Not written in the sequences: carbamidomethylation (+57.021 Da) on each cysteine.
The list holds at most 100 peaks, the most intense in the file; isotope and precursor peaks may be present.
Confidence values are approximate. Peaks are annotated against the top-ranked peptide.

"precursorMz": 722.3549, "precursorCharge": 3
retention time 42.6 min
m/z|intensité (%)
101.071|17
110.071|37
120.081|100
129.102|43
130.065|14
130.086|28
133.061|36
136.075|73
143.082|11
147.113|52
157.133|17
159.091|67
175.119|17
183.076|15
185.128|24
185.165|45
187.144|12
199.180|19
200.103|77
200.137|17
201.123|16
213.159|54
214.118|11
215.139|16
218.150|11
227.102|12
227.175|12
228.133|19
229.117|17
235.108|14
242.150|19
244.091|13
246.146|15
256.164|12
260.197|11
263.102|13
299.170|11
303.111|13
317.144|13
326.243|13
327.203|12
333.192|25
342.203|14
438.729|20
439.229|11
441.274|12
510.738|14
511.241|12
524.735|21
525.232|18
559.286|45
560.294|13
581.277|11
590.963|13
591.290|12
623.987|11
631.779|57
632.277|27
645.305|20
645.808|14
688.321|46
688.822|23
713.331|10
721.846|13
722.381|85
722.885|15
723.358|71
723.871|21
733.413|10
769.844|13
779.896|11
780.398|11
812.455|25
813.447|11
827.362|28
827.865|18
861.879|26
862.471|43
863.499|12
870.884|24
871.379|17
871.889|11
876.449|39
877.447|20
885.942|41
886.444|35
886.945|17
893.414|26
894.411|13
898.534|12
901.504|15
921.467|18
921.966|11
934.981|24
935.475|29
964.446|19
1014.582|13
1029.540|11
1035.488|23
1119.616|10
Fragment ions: 147.113 y1 | 876.449 y8 | 438.729 y8^2+ | 263.102 b2 | 524.735 b8^2+ | 581.277 b9^2+ | 645.305 b10^2+ | 129.102 y1-H2O | 130.086 y1-NH3 | 812.455 y8-CH4SO | 235.108 a2 | 101.071 immonium Q | 110.071 immonium H | 120.081 immonium F | 159.091 immonium W | 439.229 y8^2+ iso1 | 525.232 b8^2+ iso1 | 645.808 b10^2+ iso1 | 877.447 y8 iso1
Putative IDs:
#1 FDWDHPLHLQPM[Oxidation]SPTTVK | 90%
Modified residues: oxidation on M12 | Molecular formula: C99H145N25O28S | Monoisotopic mass: 2164.0412 Da | Backbone bonds with an ion: 5 of 17 | Stretches of unproven order: F1-D2, W3-H8, P11-V17

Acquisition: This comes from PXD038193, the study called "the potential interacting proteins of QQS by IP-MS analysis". Organism(s): Arabidopsis thaliana. Conditions of this sample: material: anthers; time: flower stage 12-15; genotype: QQS overexpression (35S:QQS-Flag); extract: anti-FLAG immunoprecipitation. Digestion was done with trypsin. The measurements used LTQ as the mass spectrometer and HCD for fragmentation.